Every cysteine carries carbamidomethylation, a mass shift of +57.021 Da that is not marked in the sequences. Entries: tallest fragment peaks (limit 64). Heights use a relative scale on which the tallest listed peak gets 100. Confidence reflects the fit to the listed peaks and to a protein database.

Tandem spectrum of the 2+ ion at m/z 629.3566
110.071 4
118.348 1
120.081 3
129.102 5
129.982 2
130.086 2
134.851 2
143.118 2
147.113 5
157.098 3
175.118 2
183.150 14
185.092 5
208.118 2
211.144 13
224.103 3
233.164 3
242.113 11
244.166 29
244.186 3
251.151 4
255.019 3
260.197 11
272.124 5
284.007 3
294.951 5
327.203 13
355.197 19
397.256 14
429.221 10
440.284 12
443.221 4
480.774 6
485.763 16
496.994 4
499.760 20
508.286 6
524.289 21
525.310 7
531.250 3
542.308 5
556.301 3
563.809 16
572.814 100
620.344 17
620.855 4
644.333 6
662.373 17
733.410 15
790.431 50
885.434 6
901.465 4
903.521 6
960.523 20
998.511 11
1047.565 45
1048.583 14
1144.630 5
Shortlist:
#1 LPSGIGAHQHLK - almost certain, 99%
Calculated mass: 1256.6990 Da
Bonds covered: 11 of 11
Precursor neutral mass: 1256.699 Da
Residues whose order the peaks leave open: none
Ions assigned: y11²⁺ 572.814, y7 790.431, y10 1047.565, y10²⁺ 524.289, b10²⁺ 499.760, y9 960.523, b4 355.197, p-H2O²⁺ 620.344, y5 662.373, y11-H2O²⁺ 563.809, b8 733.410, y3 397.256, a2 183.150, a4 327.203, b2 211.144, b10 998.511, y2 260.197, int. PSG 242.113, b6 525.310, y9²⁺ 480.774, y8 903.521, y4-NH3 508.286, y1 147.113, int. PS 185.092, y1-H2O 129.102, y11 1144.630, imm H 110.071, p-NH3²⁺ 620.855, int. HL 251.151, b11²⁺ 556.301, int. PSG-H2O 224.103, int. PS-CO 157.098, y1-NH3 130.086

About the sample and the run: Taxon: Homo sapiens. Peptide fragmentation: HCD.